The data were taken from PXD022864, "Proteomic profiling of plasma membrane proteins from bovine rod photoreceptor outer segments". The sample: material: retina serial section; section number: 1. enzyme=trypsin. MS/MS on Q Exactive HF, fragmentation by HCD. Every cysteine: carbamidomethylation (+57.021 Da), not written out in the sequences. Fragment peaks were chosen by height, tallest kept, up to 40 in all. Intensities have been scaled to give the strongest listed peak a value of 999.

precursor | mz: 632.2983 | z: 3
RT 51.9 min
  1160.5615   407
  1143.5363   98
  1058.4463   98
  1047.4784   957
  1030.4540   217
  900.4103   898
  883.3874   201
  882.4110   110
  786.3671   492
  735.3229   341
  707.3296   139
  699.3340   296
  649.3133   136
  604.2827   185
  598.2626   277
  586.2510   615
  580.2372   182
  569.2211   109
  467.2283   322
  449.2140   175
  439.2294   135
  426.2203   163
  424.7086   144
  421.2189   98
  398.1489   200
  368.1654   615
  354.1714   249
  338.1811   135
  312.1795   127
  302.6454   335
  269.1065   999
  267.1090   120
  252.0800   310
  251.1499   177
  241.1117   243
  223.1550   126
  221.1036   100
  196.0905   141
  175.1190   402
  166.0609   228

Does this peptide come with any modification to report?
No, none.

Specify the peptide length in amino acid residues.
It has 15 residues.

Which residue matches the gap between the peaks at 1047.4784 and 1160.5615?
That is a gap of 113.0831, so it matches leucine or isoleucine (L/I) (residue mass 113.0841).

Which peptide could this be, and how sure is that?
MHESLHLFNSICNHR
Confidence in the match: 99%
Other possibilities: -

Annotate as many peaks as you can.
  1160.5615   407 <y9>
  1143.5363   98 <y9-17>
  1058.4463   98 <?>
  1047.4784   957 <y8>
  1030.4540   217 <y8-17>
  900.4103   898 <y7>
  883.3874   201 <y7-17>
  882.4110   110 <?>
  786.3671   492 <y6>
  735.3229   341 <b6>
  707.3296   139 <a6>
  699.3340   296 <y5>
  649.3133   136 <y10^2>
  604.2827   185 <?>
  598.2626   277 <b5>
  586.2510   615 <y4>
  580.2372   182 <?>
  569.2211   109 <y4-17>
  467.2283   322 <internal HESL>
  449.2140   175 <?>
  439.2294   135 <?>
  426.2203   163 <y3>
  424.7086   144 <b7^2>
  421.2189   98 <?>
  398.1489   200 <b3>
  368.1654   615 <b6^2>
  354.1714   249 <?>
  338.1811   135 <internal SLH>
  312.1795   127 <y2>
  302.6454   335 <?>
  269.1065   999 <b2>
  267.1090   120 <internal HE>
  252.0800   310 <?>
  251.1499   177 <internal LH>
  241.1117   243 <a2>
  223.1550   126 <internal LH-28>
  221.1036   100 <?>
  196.0905   141 <?>
  175.1190   402 <y1>
  166.0609   228 <?>

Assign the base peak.
m/z 269.1065 represents b2, namely the first 2 residues (MH), charge 1+.

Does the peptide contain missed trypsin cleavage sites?
No, none.